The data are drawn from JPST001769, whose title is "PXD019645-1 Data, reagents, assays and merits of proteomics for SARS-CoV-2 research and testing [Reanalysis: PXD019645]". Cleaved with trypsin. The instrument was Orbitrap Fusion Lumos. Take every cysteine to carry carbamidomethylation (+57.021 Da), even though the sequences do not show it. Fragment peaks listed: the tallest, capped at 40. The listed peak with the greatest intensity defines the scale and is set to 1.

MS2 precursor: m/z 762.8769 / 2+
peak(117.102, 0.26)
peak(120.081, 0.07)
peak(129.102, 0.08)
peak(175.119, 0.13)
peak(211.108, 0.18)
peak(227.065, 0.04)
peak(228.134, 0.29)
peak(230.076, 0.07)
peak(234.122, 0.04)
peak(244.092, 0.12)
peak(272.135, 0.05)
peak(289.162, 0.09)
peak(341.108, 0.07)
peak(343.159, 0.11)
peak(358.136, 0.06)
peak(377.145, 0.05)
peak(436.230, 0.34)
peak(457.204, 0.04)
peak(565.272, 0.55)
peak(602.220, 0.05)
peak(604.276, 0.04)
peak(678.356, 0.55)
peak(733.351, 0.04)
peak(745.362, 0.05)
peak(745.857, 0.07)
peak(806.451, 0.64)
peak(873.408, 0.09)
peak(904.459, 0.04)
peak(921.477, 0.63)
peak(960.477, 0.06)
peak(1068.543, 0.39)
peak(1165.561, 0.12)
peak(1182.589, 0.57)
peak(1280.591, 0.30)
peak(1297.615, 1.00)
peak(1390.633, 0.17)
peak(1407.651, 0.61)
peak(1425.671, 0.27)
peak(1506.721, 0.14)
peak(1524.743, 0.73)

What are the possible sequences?
VQDNFDKIEFNR
Reliability: 0.99

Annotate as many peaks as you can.
y1 (175.119), y2 (289.162), y3 (436.230), y4 (565.272), y5 (678.356), y6 (806.451), y7 (921.477), y8 (1068.543), y9 (1182.589), y10 (1297.615), y11 (1425.671), b2 (228.134), b3 (343.159), b4 (457.204), b5 (604.276), b8 (960.477), y2-17 (272.135), y7-17 (904.459), y9-17 (1165.561), y10-17 (1280.591), y11-18 (1407.651), b2-17 (211.108), parent (1524.743), internal DN (230.076), internal QD (244.092), internal QDN (358.136), internal DNF (377.145), Imm-F (120.081)

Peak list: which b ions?
b2, b3, b4, b5 and b8.

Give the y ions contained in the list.
y1, y2, y3, y4, y5, y6, y7, y8, y9, y10 and y11.

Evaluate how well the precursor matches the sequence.
Referenced to the computed m/z of 762.8757, the error is +1.6 ppm.